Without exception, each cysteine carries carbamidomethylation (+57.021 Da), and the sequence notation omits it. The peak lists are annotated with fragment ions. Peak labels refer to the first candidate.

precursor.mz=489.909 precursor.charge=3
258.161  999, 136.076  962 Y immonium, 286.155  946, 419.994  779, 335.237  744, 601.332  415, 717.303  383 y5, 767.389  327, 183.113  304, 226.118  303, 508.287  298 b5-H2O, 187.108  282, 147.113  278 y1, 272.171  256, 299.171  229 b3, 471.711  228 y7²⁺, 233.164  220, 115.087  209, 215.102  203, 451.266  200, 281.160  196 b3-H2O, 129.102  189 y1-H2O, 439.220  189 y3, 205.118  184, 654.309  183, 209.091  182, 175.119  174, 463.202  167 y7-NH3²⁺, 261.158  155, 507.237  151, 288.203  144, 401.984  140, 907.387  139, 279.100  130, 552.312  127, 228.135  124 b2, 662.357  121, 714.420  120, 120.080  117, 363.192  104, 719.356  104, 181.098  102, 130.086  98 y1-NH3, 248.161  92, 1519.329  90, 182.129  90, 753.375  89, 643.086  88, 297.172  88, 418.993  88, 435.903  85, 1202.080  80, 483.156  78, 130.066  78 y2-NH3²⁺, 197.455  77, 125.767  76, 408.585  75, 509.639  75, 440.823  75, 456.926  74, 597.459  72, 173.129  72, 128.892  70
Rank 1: QVALNPQYDYEK
Estimated probability: 99%
Alternatives: n/a
Modified residues: none | Elemental formula: C66H98N16O22 | Theoretical neutral mass: 1466.7042 Da | Share of listed intensity explained: 25% | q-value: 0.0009 | Protein: DUF541 domain-containing protein (SAMN05444388_11433, A0A1M6XYU0) | Protein's organism: Flavobacterium johnsoniae

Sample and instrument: Source organism: Flavobacterium johnsoniae. The sample: strain: CJ1827 (streptomycin-resistant derivative of ATCC 17061); material: cell lysate; medium: Casitone Yeast Extract (CYE); extract: anti-GFP co-immunoprecipitation after DSSO cross-linking. Proteolysis: trypsin. These spectra were measured on Q Exactive Plus. Where isotope peaks gave a fragment's charge, it was converted to its singly charged m/z.